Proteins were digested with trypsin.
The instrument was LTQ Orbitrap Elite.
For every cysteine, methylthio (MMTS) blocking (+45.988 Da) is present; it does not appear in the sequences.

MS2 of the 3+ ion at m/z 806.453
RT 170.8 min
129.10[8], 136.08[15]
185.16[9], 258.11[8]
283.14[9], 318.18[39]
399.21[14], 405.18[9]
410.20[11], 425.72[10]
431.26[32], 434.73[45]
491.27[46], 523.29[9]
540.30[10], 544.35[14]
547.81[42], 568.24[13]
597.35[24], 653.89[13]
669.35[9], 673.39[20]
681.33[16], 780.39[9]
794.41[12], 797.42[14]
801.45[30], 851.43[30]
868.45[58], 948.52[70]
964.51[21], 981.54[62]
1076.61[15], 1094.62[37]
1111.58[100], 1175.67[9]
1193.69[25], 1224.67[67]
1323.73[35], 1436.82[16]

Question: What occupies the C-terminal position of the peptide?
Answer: K (lysine).

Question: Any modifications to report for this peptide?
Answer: No modifications to list.

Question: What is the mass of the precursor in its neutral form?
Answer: It comes to 2416.337 Da, via (m/z − 1.00728) × 3.

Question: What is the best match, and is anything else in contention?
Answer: QLNALEQALLVIYFQEIIGNK
Estimated confidence: 99%
Next best: none

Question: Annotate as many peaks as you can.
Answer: 1111.58 -> y9; 948.52 -> y8; 1224.67 -> y10; 981.54 -> b9; 868.45 -> b8; 318.18 -> y3; 1094.62 -> b10; 1323.73 -> y11; 431.26 -> y4; 801.45 -> y7; 851.43 -> b8-NH3; 1193.69 -> b11; 964.51 -> b9-NH3; 673.39 -> y6; 1436.82 -> y12; 1076.61 -> b10-H2O; 136.08 -> immonium Y; 544.35 -> y5; 797.42 -> b7; 568.24 -> int. YFQE; 410.20 -> b4-NH3; 780.39 -> b7-NH3; 523.29 -> b5-NH3; 1175.67 -> b11-H2O; 669.35 -> b6; 405.18 -> int. FQE; 258.11 -> int. EQ

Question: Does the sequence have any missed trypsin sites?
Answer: No site was missed.